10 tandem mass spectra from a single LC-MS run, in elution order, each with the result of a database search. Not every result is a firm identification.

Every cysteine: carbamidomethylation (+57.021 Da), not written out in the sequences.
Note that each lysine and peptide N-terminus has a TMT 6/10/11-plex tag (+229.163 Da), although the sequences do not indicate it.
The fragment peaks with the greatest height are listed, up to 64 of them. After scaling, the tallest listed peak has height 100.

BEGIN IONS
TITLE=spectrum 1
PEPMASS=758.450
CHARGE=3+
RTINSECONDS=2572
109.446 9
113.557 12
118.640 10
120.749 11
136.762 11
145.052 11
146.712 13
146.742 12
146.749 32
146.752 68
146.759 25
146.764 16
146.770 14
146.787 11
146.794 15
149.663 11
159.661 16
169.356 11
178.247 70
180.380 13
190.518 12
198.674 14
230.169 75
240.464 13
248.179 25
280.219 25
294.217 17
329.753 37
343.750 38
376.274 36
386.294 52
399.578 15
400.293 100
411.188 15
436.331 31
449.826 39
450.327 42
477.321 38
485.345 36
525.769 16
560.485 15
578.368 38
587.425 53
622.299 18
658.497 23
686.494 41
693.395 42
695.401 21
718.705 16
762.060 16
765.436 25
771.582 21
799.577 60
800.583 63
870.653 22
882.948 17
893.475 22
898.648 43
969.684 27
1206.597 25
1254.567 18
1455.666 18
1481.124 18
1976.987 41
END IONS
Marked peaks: y1 +K at 376.274, y2 +T at 477.321, y3 +T at 578.368, y4 +N[+0.9840] at 693.395, y6 +EA at 893.475, y9 +PSE at 1206.597, b1 +K at 587.425, b1++ at 294.217, b2 +V at 686.494, b2++ at 343.750, b3 +L at 799.577, b3++ at 400.293, b4 +V at 898.648, b4++ at 449.826, b5 +A at 969.684, b5++ at 485.345, a2 at 658.497, a3 at 771.582, a4 at 870.653, int. PPSE at 411.188, whole tag at 230.169, b4++ isotope at 450.327, b3 isotope at 800.583
Candidates, best first:
- KVLVAPPSEEAN[+0.9840]TTK isolated at M+1, 0.90
Calculated mass: 2271.3294 Da; Neutral mass: 2272.328 Da (M+1 peak)

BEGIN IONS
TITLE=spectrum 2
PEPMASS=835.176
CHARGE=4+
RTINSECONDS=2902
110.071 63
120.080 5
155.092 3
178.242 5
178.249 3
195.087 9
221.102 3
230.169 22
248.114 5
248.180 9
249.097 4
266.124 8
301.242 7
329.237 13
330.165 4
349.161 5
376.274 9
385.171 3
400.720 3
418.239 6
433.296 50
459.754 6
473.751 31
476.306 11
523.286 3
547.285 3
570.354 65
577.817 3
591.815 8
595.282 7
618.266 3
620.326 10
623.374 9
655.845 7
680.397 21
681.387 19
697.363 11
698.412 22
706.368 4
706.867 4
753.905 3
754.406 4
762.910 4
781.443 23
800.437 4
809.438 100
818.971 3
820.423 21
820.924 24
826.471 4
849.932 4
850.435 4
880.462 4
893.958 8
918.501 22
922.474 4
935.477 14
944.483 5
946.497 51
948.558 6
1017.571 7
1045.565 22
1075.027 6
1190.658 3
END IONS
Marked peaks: y1 +K at 376.274, y2 +G at 433.296, y3 +H at 570.354, y4 +Q at 698.412, y5++ +H at 418.239, y6 +I at 948.558, y8 +NQ at 1190.658, y12++ at 849.932, b1 +V at 329.237, b2 +F at 476.306, b3 +F at 623.374, b4 +G at 680.397, b5 +E at 809.438, b6 +H at 946.497, b6++ at 473.751, b7 +V at 1045.565, b7++ at 523.286, b8++ +H at 591.815, b9++ +G at 620.326, b10++ +A at 655.845, b11++ +T at 706.368, b12++ +I at 762.910, b13++ +N[+0.9840] at 820.423, b13+++ at 547.285, b14++ +F at 893.958, b15++ +T at 944.483, y4-NH3 at 681.387, b11-H2O++ at 697.363, b12-H2O++ at 753.905, b15-H2O++ at 935.477, a1 at 301.242, a5 at 781.443, a6 at 918.501, a7 at 1017.571, int. HG at 195.087, int. HQ at 266.124, int. TIN[+0.9840] at 330.165, Imm-H at 110.071, Imm-F at 120.080, whole tag at 230.169, b11++ isotope at 706.867, b12-H2O++ isotope at 754.406, b13++ isotope at 820.924, y12++ isotope at 850.435
Candidates, best first:
- VFFGEHVHGATIN[+0.9840]FTMENQIHQHGK, 0.99
Calculated mass: 3336.6868 Da; Neutral mass: 3336.675 Da

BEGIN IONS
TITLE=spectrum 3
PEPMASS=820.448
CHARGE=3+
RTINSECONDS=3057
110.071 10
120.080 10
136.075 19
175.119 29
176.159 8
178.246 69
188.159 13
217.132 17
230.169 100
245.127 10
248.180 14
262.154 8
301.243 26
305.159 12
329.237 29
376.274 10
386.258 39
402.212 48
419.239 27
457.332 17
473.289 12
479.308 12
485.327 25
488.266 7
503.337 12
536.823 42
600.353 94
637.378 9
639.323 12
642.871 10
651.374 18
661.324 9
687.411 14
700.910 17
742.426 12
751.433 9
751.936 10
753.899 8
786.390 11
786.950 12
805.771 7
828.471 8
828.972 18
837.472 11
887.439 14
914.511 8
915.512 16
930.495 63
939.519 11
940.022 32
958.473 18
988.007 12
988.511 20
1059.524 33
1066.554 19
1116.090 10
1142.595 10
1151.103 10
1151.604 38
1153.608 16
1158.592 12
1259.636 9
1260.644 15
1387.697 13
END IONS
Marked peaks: y1 +R at 175.119, y3 +PF at 419.239, y5 +GY at 639.323, y6 +F at 786.390, y7 +T at 887.439, y8 +A at 958.473, y9 +T at 1059.524, y10 +V at 1158.592, y11 +T at 1259.636, y12 +Q at 1387.697, y14++ +KN[+0.9840] at 930.495, y15++ +N[+0.9840] at 988.007, b1 +V at 329.237, b2 +G at 386.258, b3 +V at 485.327, b4 +N[+0.9840] at 600.353, b5++ +K at 479.308, b6++ +N[+0.9840] at 536.823, b8++ +QT at 651.374, b9++ +V at 700.910, b10++ +T at 751.433, b11++ +A at 786.950, b12++ +T at 837.472, b14++ +FG at 939.519, y2-NH3 at 305.159, y3-NH3 at 402.212, b10-H2O++ at 742.426, b12-H2O++ at 828.471, a1 at 301.243, a3 at 457.332, int. PF-CO at 217.132, int. PF at 245.127, int. N[+0.9840]K at 473.289, Imm-F at 120.080, Imm-Y at 136.075, whole tag at 230.169, b10++ isotope at 751.936, y15++ isotope at 988.511
Candidates, best first:
- VGVN[+0.9840]KN[+0.9840]QTVTATFGYPFR, 0.99
Calculated mass: 2458.3262 Da; Neutral mass: 2458.322 Da

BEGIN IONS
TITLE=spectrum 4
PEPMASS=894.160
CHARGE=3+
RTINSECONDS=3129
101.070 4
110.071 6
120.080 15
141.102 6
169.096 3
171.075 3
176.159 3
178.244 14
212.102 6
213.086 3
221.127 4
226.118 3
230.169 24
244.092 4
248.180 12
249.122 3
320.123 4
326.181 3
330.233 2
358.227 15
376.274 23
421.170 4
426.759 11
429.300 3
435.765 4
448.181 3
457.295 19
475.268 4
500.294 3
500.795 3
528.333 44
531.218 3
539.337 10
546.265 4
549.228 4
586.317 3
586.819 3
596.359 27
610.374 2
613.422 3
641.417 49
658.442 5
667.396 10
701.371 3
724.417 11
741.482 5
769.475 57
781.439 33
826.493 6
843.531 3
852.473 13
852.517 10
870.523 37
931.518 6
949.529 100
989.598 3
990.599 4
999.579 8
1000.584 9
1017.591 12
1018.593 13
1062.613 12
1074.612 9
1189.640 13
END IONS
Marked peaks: y1 +K at 376.274, y2 +Y at 539.337, y3 +G at 596.359, y4 +A at 667.396, y5 +G at 724.417, y6 +G at 781.439, y7 +A at 852.473, y8 +P at 949.529, y8++ at 475.268, y9 +I at 1062.613, b1 +Q at 358.227, b2 +V at 457.295, b3 +A at 528.333, b4 +L at 641.417, b5 +Q at 769.475, b6 +T at 870.523, b7 +F at 1017.591, b8 +G at 1074.612, b9 +N[+0.9840] at 1189.640, b6-H2O at 852.517, b7-H2O at 999.579, a1 at 330.233, a2 at 429.300, a4 at 613.422, a5 at 741.482, a7 at 989.598, int. PA-CO at 141.102, int. PA at 169.096, int. TF-CO at 221.127, int. PAG at 226.118, int. N[+0.9840]Q at 244.092, int. TF at 249.122, int. FGN[+0.9840] at 320.123, int. TFGN[+0.9840] at 421.170, int. FGN[+0.9840]Q at 448.181, Imm-Q at 101.070, Imm-F at 120.080, whole tag at 230.169, a7 isotope at 990.599, b7-H2O isotope at 1000.584, b7 isotope at 1018.593
Candidates, best first:
- QVALQTFGN[+0.9840]QTSIIPAGGAGYK, 0.95
Calculated mass: 2679.4638 Da; Neutral mass: 2679.458 Da

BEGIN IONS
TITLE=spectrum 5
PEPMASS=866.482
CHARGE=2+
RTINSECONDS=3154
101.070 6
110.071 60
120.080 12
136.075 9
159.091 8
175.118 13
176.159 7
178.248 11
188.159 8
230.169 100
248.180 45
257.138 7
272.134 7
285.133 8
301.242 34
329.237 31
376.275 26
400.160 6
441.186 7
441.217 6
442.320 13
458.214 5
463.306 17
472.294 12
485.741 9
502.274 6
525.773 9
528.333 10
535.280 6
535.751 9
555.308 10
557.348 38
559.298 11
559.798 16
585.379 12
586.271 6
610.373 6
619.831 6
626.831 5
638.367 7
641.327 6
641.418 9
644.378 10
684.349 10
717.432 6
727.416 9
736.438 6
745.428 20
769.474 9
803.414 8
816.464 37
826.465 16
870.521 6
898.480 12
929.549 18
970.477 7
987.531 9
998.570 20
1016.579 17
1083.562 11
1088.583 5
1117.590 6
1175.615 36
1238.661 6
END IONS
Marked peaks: y1 +R at 175.118, y6 at 803.414, y8 +AI at 987.531, y9 +T at 1088.583, y10 +S at 1175.615, b1 +V at 329.237, b2 +L at 442.320, b3 +N[+0.9840] at 557.348, b4 +S at 644.378, b5 +T at 745.428, b6 +A at 816.464, b7 +I at 929.549, b8 +S at 1016.579, y2-NH3 at 272.134, y3-NH3 at 458.214, y4-NH3 at 586.271, y7-H2O at 898.480, b5-H2O at 727.416, b8-H2O at 998.570, a1 at 301.242, a5 at 717.432, Imm-Q at 101.070, Imm-W at 159.091, whole tag at 230.169
Candidates, best first:
- VLN[+0.9840]STAISLQWNR, 0.99
Calculated mass: 1730.9518 Da; Neutral mass: 1730.949 Da

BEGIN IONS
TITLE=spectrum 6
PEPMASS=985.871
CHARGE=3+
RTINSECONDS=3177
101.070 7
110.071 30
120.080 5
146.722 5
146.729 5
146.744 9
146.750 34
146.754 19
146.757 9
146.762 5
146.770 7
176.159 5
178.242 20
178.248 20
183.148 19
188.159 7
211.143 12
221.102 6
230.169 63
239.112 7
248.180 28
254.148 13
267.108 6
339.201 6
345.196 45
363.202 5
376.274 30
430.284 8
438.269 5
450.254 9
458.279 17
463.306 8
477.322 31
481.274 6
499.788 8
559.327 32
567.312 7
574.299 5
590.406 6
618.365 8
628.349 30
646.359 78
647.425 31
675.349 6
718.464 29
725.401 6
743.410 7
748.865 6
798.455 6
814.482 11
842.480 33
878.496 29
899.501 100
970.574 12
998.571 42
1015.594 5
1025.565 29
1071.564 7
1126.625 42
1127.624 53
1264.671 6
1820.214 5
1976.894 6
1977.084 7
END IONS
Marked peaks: y1 +K at 376.274, y2 +T at 477.322, y3 +L at 590.406, y4 +G at 647.425, y5 +A at 718.464, y6 +C at 878.496, y7 +F at 1025.565, b1 +N[+0.9840] at 345.196, b2 +L at 458.279, b3 +T at 559.327, b4 +S at 646.359, b5 +P at 743.410, b6 +V at 842.480, b7 +G at 899.501, b8 +V at 998.571, b9 +Q at 1126.625, b4-H2O at 628.349, b5-H2O at 725.401, a2 at 430.284, a4 at 618.365, a6 at 814.482, a8 at 970.574, int. PI-CO at 183.148, int. PI at 211.143, int. HT-H2O at 221.102, int. HT at 239.112, int. PVG at 254.148, int. EH at 267.108, int. QPI at 339.201, int. VQPI at 438.269, int. PVGVQ at 481.274, int. PILNE at 567.312, Imm-Q at 101.070, Imm-H at 110.071, Imm-F at 120.080, whole tag at 230.169, b9 isotope at 1127.624
Candidates, best first:
- N[+0.9840]LTSPVGVQPILNEHTFCAGLTK, 0.99
Calculated mass: 2954.5941 Da; Neutral mass: 2954.591 Da

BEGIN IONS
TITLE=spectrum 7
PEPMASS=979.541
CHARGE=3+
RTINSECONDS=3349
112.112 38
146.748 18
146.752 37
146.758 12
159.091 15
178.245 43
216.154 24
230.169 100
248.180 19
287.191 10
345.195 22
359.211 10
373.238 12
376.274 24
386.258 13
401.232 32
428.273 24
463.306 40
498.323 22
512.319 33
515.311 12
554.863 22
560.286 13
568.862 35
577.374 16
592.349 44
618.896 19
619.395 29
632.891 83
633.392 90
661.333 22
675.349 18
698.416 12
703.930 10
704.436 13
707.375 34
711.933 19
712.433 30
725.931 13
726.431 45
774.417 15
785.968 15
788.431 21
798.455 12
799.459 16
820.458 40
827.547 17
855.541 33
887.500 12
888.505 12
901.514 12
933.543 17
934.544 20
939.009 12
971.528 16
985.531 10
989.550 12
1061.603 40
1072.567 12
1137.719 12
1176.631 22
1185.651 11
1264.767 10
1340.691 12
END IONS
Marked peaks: y1 +K at 376.274, y2 +S at 463.306, y3 +E at 592.349, y4 +N[+0.9840] at 707.375, y5 +L at 820.458, y6 +I at 933.543, y8 +GA at 1061.603, y9 +N[+0.9840] at 1176.631, b1 +G at 287.191, b2 +N at 401.232, b4 +PK at 855.541, b4++ at 428.273, b6++ +PA at 512.319, b7++ +L at 568.862, b8 +Q at 1264.767, b8++ at 632.891, b9++ +W at 725.931, b10++ +F at 799.459, a2 at 373.238, a4 at 827.547, Imm-W at 159.091, whole tag at 230.169, b8++ isotope at 633.392
Candidates, best first:
- GNPKPALQWFYN[+0.9840]GAILN[+0.9840]ESK, 0.98
Calculated mass: 2935.6052 Da; Neutral mass: 2935.601 Da

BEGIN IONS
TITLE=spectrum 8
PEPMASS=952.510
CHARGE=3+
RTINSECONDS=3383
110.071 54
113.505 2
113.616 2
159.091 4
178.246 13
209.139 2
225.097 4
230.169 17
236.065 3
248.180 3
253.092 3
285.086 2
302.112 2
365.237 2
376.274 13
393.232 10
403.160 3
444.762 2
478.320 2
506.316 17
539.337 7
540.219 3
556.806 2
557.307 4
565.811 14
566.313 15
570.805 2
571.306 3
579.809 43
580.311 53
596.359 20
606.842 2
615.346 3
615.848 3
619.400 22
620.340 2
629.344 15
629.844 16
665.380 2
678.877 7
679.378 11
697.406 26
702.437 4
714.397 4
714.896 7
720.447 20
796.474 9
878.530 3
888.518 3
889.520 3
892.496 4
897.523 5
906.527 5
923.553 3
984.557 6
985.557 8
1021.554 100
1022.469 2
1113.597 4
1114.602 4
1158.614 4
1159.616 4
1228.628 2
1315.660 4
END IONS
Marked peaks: y1 +K at 376.274, y2 +Y at 539.337, y3 +G at 596.359, y4 +T at 697.406, y5 +V at 796.474, y6 +T at 897.523, y7 +S at 984.557, y8 +E at 1113.597, y8++ at 557.307, y9 +N[+0.9840] at 1228.628, y10 +S at 1315.660, b1 +Y at 393.232, b2 +I at 506.316, b3 +I at 619.400, b4 +T at 720.447, b5 +W at 906.527, b6 +D at 1021.554, b7 +H at 1158.614, b7++ at 579.809, b8++ +V at 629.344, b9++ +V at 678.877, b10++ +A at 714.397, b4-H2O at 702.437, b5-H2O at 888.518, b7-H2O++ at 570.805, b8-H2O++ at 620.340, a1 at 365.237, a2 at 478.320, a5 at 878.530, int. DH-CO at 225.097, int. DH at 253.092, int. WD at 302.112, int. TWD at 403.160, int. TWDH at 540.219, Imm-H at 110.071, Imm-W at 159.091, whole tag at 230.169, b7-H2O++ isotope at 571.306, b7++ isotope at 580.311, b8++ isotope at 629.844, b9++ isotope at 679.378, b10++ isotope at 714.896, b5-H2O isotope at 889.520, y8 isotope at 1114.602, b7 isotope at 1159.616
Candidates, best first:
- YIITWDHVVALSN[+0.9840]ESTVTGYK, 0.90
Calculated mass: 2854.5159 Da; Neutral mass: 2854.508 Da

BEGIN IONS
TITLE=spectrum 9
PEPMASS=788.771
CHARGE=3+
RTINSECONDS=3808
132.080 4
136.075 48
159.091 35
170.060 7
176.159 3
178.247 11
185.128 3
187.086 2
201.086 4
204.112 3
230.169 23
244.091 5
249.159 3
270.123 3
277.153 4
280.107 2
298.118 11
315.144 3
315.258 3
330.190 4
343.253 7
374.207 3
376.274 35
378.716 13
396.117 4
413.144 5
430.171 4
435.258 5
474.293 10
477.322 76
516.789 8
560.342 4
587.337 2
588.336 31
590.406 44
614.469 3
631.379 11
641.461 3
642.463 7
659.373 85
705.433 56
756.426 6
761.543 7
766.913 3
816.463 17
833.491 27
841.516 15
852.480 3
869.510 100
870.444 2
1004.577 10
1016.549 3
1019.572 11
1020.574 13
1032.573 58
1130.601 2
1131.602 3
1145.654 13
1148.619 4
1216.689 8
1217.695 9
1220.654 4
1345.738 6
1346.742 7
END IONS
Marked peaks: y1 +K at 376.274, y2 +T at 477.322, y3 +I at 590.406, y4 +N[+0.9840] at 705.433, y5 +Q at 833.491, y6 +W at 1019.572, y7 +E at 1148.619, b1 +L at 343.253, b2 +M at 474.293, b3 +N at 588.336, b4 +A at 659.373, b5 +P at 756.426, b6 +L at 869.510, b7 +Y at 1032.573, b8 +L at 1145.654, b9 +A at 1216.689, b10 +E at 1345.738, y5-NH3 at 816.463, y7-H2O at 1130.601, b6-NH3 at 852.480, a1 at 315.258, a3 at 560.342, a4 at 631.379, a6 at 841.516, a7 at 1004.577, int. LA at 185.128, int. AE at 201.086, int. QN[+0.9840] at 244.091, int. LY-CO at 249.159, int. LY at 277.153, int. WQ at 315.144, int. PLY at 374.207, int. WQN[+0.9840] at 430.171, Imm-Y at 136.075, Imm-W at 159.091, whole tag at 230.169, y6 isotope at 1020.574, y7-H2O isotope at 1131.602, b9 isotope at 1217.695, b10 isotope at 1346.742
Candidates, best first:
- LMNAPLYLAEWQN[+0.9840]ITK, 0.99
Calculated mass: 2363.2965 Da; Neutral mass: 2363.291 Da

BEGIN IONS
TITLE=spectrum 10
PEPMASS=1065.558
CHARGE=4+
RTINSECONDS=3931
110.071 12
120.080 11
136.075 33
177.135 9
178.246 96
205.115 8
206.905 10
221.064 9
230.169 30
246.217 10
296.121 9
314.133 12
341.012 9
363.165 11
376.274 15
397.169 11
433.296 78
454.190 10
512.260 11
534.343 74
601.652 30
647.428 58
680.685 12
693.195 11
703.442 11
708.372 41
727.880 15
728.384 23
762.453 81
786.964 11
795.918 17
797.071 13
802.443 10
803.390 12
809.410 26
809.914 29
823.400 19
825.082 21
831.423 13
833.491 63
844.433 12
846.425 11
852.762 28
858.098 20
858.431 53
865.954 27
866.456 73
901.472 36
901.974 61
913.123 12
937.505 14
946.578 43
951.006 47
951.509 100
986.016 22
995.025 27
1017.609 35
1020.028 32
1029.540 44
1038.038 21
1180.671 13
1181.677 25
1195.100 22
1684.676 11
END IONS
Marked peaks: y1 +K at 376.274, y2 +G at 433.296, y3 +T at 534.343, y4 +L at 647.428, y5 +N[+0.9840] at 762.453, y6 +A at 833.491, y7 +L at 946.578, y8 +A at 1017.609, y9 +Y at 1180.671, b4 at 708.372, b5 +D at 823.400, b10++ at 727.880, b11++ +Y at 809.410, b12++ +I at 865.954, b13++ +A at 901.472, b14++ +V at 951.006, b16++ +SS at 1038.038, b15-NH3++ at 986.016, int. PTN[+0.9840]-H2O at 296.121, int. PTN[+0.9840] at 314.133, int. QYA at 363.165, Imm-H at 110.071, Imm-Y at 136.075, whole tag at 230.169, b10++ isotope at 728.384, b11++ isotope at 809.914, b13++ isotope at 901.974, b14++ isotope at 951.509
Candidates, best first:
- SYLDDRPLQHYIAVSSPTN[+0.9840]TTYVVQYALAN[+0.9840]LTGK, 0.50
- SYLDDRPLQHYIAVSSPTNTTYVVQYALAN[+0.9840]LTGK isolated at M+1, 0.25
- SYLDDRPLQHYIAVSSPTNTTYVVQ[+0.9840]YALAN[+0.9840]LTGK, 0.15
Neutral mass: 4258.203 Da

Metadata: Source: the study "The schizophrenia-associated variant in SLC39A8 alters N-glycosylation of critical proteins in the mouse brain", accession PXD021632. The origin of the sample is Mus musculus. The peptides result from digestion with trypsin. Fragment spectra were generated by HCD and measured on Orbitrap Fusion Lumos.